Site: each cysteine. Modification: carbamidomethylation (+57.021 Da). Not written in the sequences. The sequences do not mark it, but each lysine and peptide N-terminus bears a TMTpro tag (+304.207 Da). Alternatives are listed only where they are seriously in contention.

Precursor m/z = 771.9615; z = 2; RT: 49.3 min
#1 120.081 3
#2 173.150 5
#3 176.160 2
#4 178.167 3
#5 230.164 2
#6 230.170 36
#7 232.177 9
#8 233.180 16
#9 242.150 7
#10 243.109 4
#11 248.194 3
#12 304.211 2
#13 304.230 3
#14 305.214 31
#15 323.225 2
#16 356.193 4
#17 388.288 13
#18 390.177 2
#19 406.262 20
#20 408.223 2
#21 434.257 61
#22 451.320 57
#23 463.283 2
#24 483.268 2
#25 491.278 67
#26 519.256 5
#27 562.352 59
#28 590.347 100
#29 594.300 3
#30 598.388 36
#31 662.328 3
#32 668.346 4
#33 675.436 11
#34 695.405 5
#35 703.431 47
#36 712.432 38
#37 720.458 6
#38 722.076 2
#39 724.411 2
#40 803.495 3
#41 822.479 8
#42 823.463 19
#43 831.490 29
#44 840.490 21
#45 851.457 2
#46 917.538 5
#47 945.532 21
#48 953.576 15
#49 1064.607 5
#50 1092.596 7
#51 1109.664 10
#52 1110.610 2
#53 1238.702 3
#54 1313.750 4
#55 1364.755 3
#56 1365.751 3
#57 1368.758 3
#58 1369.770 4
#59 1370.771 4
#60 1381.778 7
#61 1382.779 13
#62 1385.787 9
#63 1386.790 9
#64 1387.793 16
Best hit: EGVIQNFK
Confidence in the match: 99%
Mods: only the fixed ones | Formula: C58[13C]14H117N13[15N]4O19 | Calculated mass: 1541.9063 Da | Error: +1.4 ppm | Intensity explained: 77% | Cleavages seen: 7 of 7 | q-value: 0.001 | Neutral mass: 1541.908 Da | Order not fixed by the main ion series: none
Ion assignments: 120.081 is F immonium, 242.150 is int IQ, 243.109 is int QN, 305.214 is whole tag, 356.193 is int IQN, 390.177 is int QNF, 406.262 is a1+, 434.257 is b1+, 451.320 is y1+, 463.283 is a2+, 491.278 is b2+, 562.352 is a3+, 590.347 is b3+, 598.388 is y2+, 675.436 is a4+, 695.405 is y3-NH3+, 703.431 is b4+, 712.432 is y3+, 803.495 is a5+, 822.479 is y4-H2O+, 823.463 is y4-NH3+, 831.490 is b5+, 840.490 is y4+, 917.538 is a6+, 945.532 is b6+, 953.576 is y5+, 1064.607 is a7+, 1092.596 is b7+, 1109.664 is y7+

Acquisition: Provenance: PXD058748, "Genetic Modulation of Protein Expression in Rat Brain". Sample origin: Rattus norvegicus. Experimental condition: material: whole brain. Protein digestion was performed with trypsin. Spectra from Orbitrap Fusion, fragmentation method HCD.